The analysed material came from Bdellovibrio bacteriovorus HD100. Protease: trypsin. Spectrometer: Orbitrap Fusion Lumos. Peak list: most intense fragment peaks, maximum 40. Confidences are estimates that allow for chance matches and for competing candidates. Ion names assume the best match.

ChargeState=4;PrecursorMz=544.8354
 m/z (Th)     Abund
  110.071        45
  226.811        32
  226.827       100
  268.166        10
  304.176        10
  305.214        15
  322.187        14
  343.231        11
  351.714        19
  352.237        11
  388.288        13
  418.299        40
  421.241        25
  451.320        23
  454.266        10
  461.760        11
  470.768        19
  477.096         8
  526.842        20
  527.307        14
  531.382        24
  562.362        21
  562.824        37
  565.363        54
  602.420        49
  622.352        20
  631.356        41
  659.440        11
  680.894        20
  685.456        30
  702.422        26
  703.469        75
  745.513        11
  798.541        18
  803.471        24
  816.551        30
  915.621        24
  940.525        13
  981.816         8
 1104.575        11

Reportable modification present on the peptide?
Yes. Modification entry: a TMTpro tag on the N-terminus and a TMTpro tag on K14.

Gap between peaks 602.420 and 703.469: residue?
Here the gap is 101.049, a match for threonine (T) with its residue mass of 101.048.

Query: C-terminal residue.
Lysine, i.e. K.

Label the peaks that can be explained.
110.071 H immonium, 305.214 intact tag, 322.187 internal-HAL, 351.714 y3++, 418.299 b1+, 421.241 y8+++, 451.320 y1+, 454.266 y9+++, 461.760 y5-H2O++, 470.768 y5++, 526.842 b7++, 527.307 y6++, 531.382 b2+, 562.362 b8++, 562.824 y7++, 565.363 y2+, 602.420 b3+, 622.352 y8-H2O++, 631.356 y8++, 680.894 y9++, 685.456 b4-H2O+, 702.422 y3+, 703.469 b4+, 798.541 b5-H2O+, 803.471 y4+, 816.551 b5+, 915.621 b6+, 940.525 y5+

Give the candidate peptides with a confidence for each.
  [+304.2071]-ILATLVHALHTHNK[+304.2071] 99%

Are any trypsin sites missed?
No, none.

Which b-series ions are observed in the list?
b1, b2, b3, b4, b5, b6, b7 and b8.